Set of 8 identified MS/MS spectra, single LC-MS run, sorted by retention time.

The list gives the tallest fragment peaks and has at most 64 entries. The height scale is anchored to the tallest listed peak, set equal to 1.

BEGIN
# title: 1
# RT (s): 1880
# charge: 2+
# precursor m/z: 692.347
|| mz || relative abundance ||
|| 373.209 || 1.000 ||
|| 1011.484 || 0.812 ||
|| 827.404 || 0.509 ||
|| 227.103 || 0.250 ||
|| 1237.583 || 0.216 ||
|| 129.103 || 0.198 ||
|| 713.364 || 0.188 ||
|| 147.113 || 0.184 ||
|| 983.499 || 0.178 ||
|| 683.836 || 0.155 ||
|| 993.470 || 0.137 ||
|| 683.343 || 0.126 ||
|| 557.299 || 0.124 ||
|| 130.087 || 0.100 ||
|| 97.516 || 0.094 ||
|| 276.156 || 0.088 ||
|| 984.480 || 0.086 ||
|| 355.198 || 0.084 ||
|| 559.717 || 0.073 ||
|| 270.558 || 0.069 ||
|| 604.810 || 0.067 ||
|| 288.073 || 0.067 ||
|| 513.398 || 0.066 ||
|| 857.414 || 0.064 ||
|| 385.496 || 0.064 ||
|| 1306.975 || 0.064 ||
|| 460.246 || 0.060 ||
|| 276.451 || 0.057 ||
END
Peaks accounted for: 147.113 (y1 +K), 276.156 (y2 +E), 373.209 (y3 +P), 460.246 (y4 +S), 557.299 (y5 +P), 857.414 (y8 +GEN), 713.364 (b6), 827.404 (b7 +N), 1011.484 (b9 +PS), 1237.583 (b11 +PE), 129.103 (y1-H2O), 130.087 (y1-NH3), 355.198 (y3-H2O), 993.470 (b9-H2O), 983.499 (a9), 683.343 (parent-H2O++), 683.836 (parent-NH3++), 227.103 (int PE)
Assignment: RLQEGENPSPEK - 99%
Calculated monoisotopic mass: 1382.6790 Da
Backbone bonds with an ion: 7 of 11
Order not shown by the fragments: R1-E4, G5-E6

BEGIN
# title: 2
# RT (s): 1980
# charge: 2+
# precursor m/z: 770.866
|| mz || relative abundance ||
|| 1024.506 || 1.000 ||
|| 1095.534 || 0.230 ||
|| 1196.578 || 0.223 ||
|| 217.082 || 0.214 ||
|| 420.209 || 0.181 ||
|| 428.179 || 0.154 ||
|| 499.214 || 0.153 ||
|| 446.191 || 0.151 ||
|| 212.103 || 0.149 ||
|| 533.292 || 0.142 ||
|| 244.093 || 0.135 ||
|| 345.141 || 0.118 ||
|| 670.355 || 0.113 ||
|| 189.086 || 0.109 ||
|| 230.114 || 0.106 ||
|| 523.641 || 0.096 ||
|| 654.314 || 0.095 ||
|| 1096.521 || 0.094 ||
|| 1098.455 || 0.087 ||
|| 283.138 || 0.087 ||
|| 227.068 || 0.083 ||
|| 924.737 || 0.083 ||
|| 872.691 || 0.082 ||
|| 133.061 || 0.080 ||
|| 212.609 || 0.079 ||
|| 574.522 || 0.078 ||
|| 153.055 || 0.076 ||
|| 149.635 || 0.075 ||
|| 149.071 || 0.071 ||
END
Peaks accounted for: 420.209 (y4), 533.292 (y5 +I), 670.355 (y6 +H), 1024.506 (y9 +PEQ), 1095.534 (y10 +A), 1196.578 (y11 +T), 217.082 (b2 +SE), 345.141 (b3 +Q), 446.191 (b4 +T), 654.314 (y12-NH3++), 428.179 (b4-H2O), 499.214 (b5-H2O), 189.086 (a2), 212.103 (int QT-H2O), 230.114 (int QT)
Assignment: SEQTAPEQHIGESK - 99%
Calculated monoisotopic mass: 1539.7165 Da
Backbone bonds with an ion: 7 of 13
Order not shown by the fragments: S1-E2, P6-Q8, G11-K14

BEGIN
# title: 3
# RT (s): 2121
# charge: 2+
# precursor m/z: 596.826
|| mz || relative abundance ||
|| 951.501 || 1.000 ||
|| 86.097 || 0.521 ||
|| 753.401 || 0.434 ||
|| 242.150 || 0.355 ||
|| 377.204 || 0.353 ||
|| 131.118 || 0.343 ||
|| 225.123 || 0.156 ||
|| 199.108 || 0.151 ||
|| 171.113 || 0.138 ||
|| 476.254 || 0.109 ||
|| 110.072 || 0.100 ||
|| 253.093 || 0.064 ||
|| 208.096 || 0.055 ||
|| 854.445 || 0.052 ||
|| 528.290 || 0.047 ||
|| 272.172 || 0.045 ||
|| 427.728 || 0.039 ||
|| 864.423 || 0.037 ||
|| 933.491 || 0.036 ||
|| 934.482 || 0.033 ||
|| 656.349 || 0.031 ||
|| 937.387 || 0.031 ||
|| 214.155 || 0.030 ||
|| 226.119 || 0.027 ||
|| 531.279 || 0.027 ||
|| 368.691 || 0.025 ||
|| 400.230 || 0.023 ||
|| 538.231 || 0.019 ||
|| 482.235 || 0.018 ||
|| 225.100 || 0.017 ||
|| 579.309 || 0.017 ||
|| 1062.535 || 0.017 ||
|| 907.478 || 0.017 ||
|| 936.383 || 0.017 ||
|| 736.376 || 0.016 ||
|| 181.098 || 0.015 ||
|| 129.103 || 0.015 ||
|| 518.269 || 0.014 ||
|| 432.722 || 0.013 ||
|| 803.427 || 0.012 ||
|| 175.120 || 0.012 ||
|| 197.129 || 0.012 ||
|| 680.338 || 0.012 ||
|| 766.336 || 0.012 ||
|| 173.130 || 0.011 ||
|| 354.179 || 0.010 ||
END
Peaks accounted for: 175.120 (y1 +R), 272.172 (y2 +P), 400.230 (y3 +Q), 528.290 (y4 +Q), 656.349 (y5 +Q), 753.401 (y6 +P), 377.204 (y6++), 854.445 (y7 +T), 427.728 (y7++), 951.501 (y8 +P), 476.254 (y8++), 242.150 (b2 +LQ), 736.376 (y6-NH3), 368.691 (y6-NH3++), 933.491 (y8-H2O), 934.482 (y8-NH3), 1062.535 (y9-NH3), 531.279 (y9-H2O++), 225.123 (b2-NH3), 214.155 (a2), 171.113 (int PT-CO), 181.098 (int PT-H2O), 199.108 (int PT), 226.119 (int QP), 354.179 (int PQQ), 482.235 (int PQQQ), 680.338 (int PTPQQQ), 86.097 (Imm-L/I)
Assignment: LQPTPQQQPR - 99%
Calculated monoisotopic mass: 1191.6360 Da
Backbone bonds with an ion: 8 of 9
Order not shown by the fragments: L1-Q2

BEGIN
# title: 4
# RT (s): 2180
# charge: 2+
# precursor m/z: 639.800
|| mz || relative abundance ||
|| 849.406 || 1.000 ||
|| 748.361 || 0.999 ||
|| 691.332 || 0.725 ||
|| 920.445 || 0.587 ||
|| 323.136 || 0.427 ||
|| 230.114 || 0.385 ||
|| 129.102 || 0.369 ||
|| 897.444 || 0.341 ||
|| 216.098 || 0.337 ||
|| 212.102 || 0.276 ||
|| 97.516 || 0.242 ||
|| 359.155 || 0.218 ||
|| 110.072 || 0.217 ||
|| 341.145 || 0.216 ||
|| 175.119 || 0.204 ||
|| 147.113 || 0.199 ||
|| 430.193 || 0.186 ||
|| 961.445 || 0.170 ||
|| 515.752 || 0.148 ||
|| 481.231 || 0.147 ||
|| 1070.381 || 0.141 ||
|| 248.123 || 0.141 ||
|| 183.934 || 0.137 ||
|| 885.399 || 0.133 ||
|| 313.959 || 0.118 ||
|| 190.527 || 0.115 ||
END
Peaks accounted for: 175.119 (y1 +R), 691.332 (y7), 748.361 (y8 +G), 849.406 (y9 +T), 920.445 (y10 +A), 359.155 (b3 +[Acetyl]-STQ), 430.193 (b4 +A), 515.752 (y11-H2O++), 341.145 (b3-H2O), 212.102 (int TQ-H2O), 230.114 (int TQ)
Assignment: [Acetyl]-STQATGPSSTSGR - 90%
Calculated monoisotopic mass: 1277.5848 Da
Backbone bonds with an ion: 5 of 12
Order not shown by the fragments: S1-Q3, P7-G12

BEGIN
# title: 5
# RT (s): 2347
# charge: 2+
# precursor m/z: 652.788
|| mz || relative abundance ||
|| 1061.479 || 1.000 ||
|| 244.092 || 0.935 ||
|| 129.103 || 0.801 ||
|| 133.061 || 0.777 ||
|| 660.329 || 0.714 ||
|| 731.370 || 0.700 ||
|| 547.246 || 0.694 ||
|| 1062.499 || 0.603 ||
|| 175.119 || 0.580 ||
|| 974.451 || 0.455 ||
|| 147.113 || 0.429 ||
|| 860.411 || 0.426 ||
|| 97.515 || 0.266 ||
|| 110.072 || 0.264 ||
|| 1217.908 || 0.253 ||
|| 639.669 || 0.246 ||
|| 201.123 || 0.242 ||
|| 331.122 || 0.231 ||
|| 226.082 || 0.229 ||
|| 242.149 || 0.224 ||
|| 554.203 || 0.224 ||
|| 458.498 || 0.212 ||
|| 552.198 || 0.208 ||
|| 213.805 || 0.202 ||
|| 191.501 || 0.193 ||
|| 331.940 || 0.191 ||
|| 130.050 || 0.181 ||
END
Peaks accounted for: 175.119 (y1 +R), 547.246 (y4 +EQD), 660.329 (y5 +I), 731.370 (y6 +A), 860.411 (y7 +E), 974.451 (y8 +N), 1061.479 (y9 +S), 244.092 (b2 +DQ), 331.122 (b3 +S), 226.082 (b2-H2O)
Assignment: DQSNEAIEQDR - 99%
Calculated monoisotopic mass: 1303.5640 Da
Backbone bonds with an ion: 7 of 10
Order not shown by the fragments: D1-Q2, E8-D10

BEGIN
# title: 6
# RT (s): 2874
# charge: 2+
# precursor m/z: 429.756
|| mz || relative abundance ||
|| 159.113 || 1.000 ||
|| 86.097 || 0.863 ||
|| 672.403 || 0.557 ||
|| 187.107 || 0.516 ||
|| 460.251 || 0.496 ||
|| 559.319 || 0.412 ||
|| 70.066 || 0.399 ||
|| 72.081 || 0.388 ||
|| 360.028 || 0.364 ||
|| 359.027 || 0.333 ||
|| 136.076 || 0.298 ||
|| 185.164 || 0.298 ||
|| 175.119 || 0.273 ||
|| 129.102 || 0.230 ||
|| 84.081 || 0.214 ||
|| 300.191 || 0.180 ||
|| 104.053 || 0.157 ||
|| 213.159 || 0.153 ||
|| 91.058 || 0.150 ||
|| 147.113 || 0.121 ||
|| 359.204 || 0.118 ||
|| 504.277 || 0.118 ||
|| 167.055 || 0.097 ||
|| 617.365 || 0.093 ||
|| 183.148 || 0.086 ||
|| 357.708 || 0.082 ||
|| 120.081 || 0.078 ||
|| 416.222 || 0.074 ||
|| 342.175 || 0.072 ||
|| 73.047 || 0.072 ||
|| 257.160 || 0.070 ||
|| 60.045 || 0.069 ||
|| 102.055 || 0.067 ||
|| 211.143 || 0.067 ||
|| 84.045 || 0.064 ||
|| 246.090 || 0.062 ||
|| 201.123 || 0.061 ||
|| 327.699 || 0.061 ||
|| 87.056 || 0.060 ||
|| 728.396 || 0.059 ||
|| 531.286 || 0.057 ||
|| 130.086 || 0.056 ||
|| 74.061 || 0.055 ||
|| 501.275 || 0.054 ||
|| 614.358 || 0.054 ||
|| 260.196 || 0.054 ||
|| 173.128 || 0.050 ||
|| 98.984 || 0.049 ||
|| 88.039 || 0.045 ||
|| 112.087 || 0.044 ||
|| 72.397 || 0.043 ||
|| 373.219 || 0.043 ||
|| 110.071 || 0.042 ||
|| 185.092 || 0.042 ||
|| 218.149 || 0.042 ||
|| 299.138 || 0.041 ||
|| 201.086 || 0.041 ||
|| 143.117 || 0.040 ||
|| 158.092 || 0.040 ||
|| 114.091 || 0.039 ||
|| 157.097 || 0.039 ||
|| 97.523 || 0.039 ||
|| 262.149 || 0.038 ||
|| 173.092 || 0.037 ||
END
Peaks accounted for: 175.119 (y1 +R), 262.149 (y2 +S), 359.204 (y3 +P), 460.251 (y4 +T), 559.319 (y5 +V), 672.403 (y6 +L), 187.107 (b2 +SV), 300.191 (b3 +L), 158.092 (y1-NH3), 342.175 (y3-NH3), 327.699 (y6-H2O++), 60.045 (a1), 159.113 (a2), 157.097 (int PS-CO), 173.128 (int VT-CO), 185.092 (int PS), 185.164 (int VL-CO), 201.123 (int VT), 213.159 (int VL), 70.066 (Imm-P), 72.081 (Imm-V), 74.061 (Imm-T), 86.097 (Imm-L/I), 112.087 (Imm-R-NH3)
Assignment: SVLVTPSR - 99%
Calculated monoisotopic mass: 857.4971 Da
Backbone bonds with an ion: 6 of 7
Order not shown by the fragments: S1-V2

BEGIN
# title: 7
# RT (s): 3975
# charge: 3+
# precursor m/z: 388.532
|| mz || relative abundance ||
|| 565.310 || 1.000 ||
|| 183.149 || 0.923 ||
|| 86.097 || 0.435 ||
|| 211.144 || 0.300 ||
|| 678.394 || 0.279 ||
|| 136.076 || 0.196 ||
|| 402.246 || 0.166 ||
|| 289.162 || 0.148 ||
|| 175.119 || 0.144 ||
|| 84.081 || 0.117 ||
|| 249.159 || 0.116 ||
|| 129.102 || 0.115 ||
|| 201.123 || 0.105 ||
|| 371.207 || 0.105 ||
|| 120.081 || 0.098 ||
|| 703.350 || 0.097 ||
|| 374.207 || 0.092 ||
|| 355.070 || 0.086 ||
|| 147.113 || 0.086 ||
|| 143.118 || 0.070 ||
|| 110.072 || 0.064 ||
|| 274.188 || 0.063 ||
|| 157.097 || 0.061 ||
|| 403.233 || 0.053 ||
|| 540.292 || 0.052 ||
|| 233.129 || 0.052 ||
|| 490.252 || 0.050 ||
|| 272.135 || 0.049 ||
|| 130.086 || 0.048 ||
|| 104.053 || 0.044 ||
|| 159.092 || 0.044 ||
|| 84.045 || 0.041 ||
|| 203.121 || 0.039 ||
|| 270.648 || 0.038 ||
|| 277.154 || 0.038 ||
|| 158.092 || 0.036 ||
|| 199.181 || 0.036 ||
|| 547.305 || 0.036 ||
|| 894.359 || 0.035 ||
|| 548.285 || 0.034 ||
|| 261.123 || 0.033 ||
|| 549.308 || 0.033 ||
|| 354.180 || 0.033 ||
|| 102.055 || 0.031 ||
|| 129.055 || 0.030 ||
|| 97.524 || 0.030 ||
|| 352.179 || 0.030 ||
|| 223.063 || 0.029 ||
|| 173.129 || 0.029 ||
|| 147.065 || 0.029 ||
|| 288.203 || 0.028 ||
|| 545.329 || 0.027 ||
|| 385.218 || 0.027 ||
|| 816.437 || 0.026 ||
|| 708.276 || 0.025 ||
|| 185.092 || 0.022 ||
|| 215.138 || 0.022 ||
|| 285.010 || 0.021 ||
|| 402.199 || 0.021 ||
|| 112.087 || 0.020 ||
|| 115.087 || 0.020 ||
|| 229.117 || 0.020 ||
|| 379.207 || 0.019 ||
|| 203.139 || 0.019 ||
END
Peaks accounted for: 175.119 (y1 +R), 403.233 (y3 +ID), 540.292 (y4 +H), 270.648 (y4++), 703.350 (y5 +Y), 352.179 (y5++), 816.437 (y6 +I), 490.252 (y7++ +Y), 185.092 (b2 +SP), 158.092 (y1-NH3), 272.135 (y2-H2O), 385.218 (y3-H2O), 157.097 (a2), 374.207 (int PYI), 86.097 (Imm-L/I), 110.072 (Imm-H), 112.087 (Imm-R-NH3), 136.076 (Imm-Y)
Assignment: SPYIYHIDR - 99%
Calculated monoisotopic mass: 1162.5771 Da
Backbone bonds with an ion: 6 of 8
Order not shown by the fragments: S1-P2, I7-D8

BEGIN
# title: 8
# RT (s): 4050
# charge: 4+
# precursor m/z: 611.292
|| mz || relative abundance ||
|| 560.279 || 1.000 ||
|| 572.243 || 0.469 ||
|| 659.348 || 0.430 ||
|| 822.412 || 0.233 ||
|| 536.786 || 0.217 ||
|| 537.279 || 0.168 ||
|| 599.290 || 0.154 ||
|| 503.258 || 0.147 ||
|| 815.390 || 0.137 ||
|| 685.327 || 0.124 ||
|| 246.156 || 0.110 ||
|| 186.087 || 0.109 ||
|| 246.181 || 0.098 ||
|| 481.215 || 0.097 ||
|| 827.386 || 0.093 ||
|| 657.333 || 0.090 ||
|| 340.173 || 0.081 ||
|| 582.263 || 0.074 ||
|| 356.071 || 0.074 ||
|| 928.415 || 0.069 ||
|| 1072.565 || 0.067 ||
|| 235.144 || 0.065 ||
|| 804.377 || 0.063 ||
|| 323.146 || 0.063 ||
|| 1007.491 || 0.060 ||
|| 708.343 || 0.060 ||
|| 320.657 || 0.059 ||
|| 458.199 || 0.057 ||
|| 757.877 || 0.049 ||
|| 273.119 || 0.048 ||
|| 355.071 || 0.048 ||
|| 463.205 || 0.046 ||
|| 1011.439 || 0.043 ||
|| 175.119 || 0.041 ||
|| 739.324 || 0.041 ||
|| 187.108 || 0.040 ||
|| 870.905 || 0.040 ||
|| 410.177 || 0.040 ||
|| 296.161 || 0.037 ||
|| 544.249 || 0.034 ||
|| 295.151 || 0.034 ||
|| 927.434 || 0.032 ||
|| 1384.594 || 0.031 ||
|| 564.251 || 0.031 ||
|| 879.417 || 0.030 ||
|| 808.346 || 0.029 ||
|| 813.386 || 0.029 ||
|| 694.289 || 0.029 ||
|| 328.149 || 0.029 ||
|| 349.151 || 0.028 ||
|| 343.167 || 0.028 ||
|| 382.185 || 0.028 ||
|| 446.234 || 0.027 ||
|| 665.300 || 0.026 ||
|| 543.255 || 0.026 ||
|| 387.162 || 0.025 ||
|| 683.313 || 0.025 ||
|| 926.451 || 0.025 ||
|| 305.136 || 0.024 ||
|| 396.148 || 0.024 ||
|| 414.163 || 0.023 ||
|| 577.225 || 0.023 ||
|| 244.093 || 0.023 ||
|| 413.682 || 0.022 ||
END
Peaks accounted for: 246.181 (y2 +VK), 1072.565 (y9), 536.786 (y9++), 708.343 (y12++ +NND), 757.877 (y13++ +V), 815.390 (y14++ +D), 879.417 (y15++ +Q), 387.162 (b3 +DRD), 458.199 (b4 +A), 572.243 (b5 +N), 685.327 (b6 +I), 343.167 (b6++), 813.386 (b7 +Q), 928.415 (b8 +D), 870.905 (y15-NH3++), 544.249 (a5), 657.333 (a6)
Assignment: DRDANIQDVNNDPRDTEVEVK - 90%
Calculated monoisotopic mass: 2441.1419 Da
Backbone bonds with an ion: 9 of 20
Order not shown by the fragments: D1-D3, N10-D12, P13-E19, V20-K21

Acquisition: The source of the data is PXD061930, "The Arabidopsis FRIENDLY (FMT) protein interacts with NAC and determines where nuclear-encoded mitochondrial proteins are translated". Organism(s): Arabidopsis thaliana. Digestion enzyme: trypsin. The instrument was Q Exactive Plus.